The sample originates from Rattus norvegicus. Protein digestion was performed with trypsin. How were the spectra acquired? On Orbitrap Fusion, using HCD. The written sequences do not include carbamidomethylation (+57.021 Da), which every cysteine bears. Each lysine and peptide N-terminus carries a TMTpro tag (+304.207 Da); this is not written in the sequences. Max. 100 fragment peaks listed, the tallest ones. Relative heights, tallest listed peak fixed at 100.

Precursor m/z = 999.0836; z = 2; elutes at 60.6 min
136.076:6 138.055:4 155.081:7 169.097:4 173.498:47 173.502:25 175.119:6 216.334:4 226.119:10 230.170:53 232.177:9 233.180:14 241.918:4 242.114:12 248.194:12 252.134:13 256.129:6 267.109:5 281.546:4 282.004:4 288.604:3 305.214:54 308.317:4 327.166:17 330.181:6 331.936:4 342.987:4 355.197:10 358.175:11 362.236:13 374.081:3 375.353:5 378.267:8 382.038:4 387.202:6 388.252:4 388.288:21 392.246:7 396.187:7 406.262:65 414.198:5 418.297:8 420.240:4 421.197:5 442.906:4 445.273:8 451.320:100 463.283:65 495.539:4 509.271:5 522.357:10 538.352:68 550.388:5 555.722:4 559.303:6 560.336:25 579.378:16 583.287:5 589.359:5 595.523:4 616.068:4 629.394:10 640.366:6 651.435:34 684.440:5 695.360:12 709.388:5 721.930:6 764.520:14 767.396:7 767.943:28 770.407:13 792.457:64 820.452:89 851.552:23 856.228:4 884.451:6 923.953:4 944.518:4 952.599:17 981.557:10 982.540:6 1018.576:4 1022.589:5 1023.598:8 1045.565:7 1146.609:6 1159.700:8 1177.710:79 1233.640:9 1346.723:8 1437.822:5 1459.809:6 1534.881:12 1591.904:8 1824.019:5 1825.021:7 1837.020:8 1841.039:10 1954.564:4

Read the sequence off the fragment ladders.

The precursor sits at m/z 999.0836 with charge 2+, so the neutral mass is 1996.153 Da.

Take water plus a proton (19.018) as the start and read the y series from the C-terminus:
y1 451.320: +432.302 = K(+304.21)
y2 538.352: +87.032 = S
y3 651.435: +113.083 = L/I
y4 764.520: +113.085 = L/I
y5 851.552: +87.032 = S
y6 952.599: +101.047 = T
y8 1177.710: +225.111 = a gap that fits P + Q (order open)
y10 1437.822: +260.112 = a gap that fits L/I + M(+15.99), or P + Y (order open)
y11 1534.881: +97.059 = P
y12 1591.904: +57.023 = G
Remaining mass between the last y ion and MH+: 405.26 = T with the terminal +304.21

The b-ion series, read from the N-terminus, with a start of 1.007 (one proton):
b1 406.262: +405.255 = T with the terminal +304.21
b2 463.283: +57.021 = G
b3 560.336: +97.053 = P
b5 820.452: +260.116 = a gap that fits L/I + M(+15.99), or P + Y (order open)
b7 1045.565: +225.113 = a gap that fits P + Q (order open)
b8 1146.609: +101.044 = T
b9 1233.640: +87.031 = S
b10 1346.723: +113.083 = L/I
b11 1459.809: +113.086 = L/I
From the final b ion to the whole peptide (MH+ minus water): 519.34 = a gap that fits K(+304.21) + S (order open)

Sequence with mass gaps: TGP<gap 260.116><gap 225.113>TSLLSK. L is written for L/I.

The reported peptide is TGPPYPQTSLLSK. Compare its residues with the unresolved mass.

PY weighs 260.116, for the gap of 260.116.
PQ weighs 225.111, for the gap of 225.113.
Its calculated mass is 1996.149 Da, and the precursor gives 1996.153.

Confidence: 0.99
Annotation: 136.076 [imm(Y)], 155.081 [int. GP], 226.119 [int. PQ], 252.134 [int. GPP], 305.214 [cleaved tag], 327.166 [int. PQT], 358.175 [int. PPY], 378.267 [a1], 406.262 [b1], 414.198 [int. PQTS], 445.273 [b2-18], 451.320 [y1], 463.283 [b2], 538.352 [y2], 560.336 [b3], 583.287 [int. PPYPQ], 589.359 [y8(2+)], 640.366 [int. PQTSLL], 651.435 [y3], 764.520 [y4], 767.943 [y11(2+)], 792.457 [a5], 820.452 [b5], 851.552 [y5], 952.599 [y6], 1045.565 [b7], 1146.609 [b8], 1159.700 [y8-18], 1177.710 [y8], 1233.640 [b9], 1346.723 [b10], 1437.822 [y10], 1459.809 [b11], 1534.881 [y11], 1591.904 [y12]